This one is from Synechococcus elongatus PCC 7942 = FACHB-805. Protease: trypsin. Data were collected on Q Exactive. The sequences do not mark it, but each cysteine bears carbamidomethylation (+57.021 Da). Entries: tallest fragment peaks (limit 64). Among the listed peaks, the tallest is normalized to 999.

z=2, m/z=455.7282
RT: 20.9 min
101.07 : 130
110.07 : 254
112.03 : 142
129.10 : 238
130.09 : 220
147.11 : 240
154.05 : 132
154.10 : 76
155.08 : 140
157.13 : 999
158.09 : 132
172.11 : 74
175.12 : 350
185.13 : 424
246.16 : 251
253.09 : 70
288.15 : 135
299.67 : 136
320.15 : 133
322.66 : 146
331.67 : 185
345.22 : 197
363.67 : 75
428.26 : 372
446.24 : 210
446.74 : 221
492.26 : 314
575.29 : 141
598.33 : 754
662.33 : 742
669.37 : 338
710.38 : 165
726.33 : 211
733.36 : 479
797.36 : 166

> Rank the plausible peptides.
1) LASM[+15.9949]M[+15.9949]VAR - 99%

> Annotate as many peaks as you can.
m/z 157.13: a2+
m/z 158.09: y1-NH3+
m/z 175.12: y1+
m/z 185.13: b2+
m/z 246.16: y2+
m/z 288.15: y5-CH4SO++
m/z 320.15: y5++
m/z 331.67: y6-CH4SO++
m/z 345.22: y3+
m/z 363.67: y6++
m/z 428.26: y4-CH4SO+
m/z 492.26: y4+
m/z 575.29: y5-CH4SO+
m/z 662.33: y6-CH4SO+
m/z 726.33: y6+
m/z 733.36: y7-CH4SO+
m/z 797.36: y7+